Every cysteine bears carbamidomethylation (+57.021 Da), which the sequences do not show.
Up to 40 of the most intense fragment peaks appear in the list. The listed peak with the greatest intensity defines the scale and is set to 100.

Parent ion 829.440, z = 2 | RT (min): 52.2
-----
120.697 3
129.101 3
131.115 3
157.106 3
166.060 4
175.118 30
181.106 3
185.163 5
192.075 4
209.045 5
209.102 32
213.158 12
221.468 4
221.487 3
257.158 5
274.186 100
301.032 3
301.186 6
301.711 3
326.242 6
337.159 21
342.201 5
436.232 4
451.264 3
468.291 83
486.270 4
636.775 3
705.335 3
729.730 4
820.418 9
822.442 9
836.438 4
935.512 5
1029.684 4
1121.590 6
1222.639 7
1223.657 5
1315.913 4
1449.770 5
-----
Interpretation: AHQVTWLPAADPPVR 99%
Molecular formula: C76H116N22O20
Calculated mass: 1656.8736 Da
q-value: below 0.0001
Source protein: Uncharacterized protein (NITMOv2_3356, A0A0K2GFL3)
Taxon: Nitrospira moscoviensis
Precursor neutral mass: 1656.865 Da
Order not shown by the fragments: A1-H2, T5-L7, P8-D11
Ion assignments:
-----
120.697 3 [none]
129.101 3 [none]
131.115 3 [none]
157.106 3 [y1-H2O]
166.060 4 [none]
175.118 30 [y1]
181.106 3 [a2]
185.163 5 [none]
192.075 4 [none]
209.045 5 [none]
209.102 32 [b2]
213.158 12 [none]
221.468 4 [none]
221.487 3 [none]
257.158 5 [y2-NH3]
274.186 100 [y2]
301.032 3 [none]
301.186 6 [none]
301.711 3 [none]
326.242 6 [none]
337.159 21 [b3]
342.201 5 [none]
436.232 4 [b4]
451.264 3 [y4-NH3]
468.291 83 [y4]
486.270 4 [none]
636.775 3 [none]
705.335 3 [none]
729.730 4 [none]
820.418 9 [none]
822.442 9 [y8]
836.438 4 [b7]
935.512 5 [none]
1029.684 4 [none]
1121.590 6 [none]
1222.639 7 [none]
1223.657 5 [none]
1315.913 4 [none]
1449.770 5 [y13]
-----

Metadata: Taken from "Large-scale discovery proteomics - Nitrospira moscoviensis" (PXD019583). Source species: Nitrospira moscoviensis. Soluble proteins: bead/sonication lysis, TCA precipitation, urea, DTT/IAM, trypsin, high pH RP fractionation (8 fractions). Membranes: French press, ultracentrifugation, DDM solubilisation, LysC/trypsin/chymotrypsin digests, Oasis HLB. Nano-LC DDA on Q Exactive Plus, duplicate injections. Enzyme used for proteolysis: trypsin.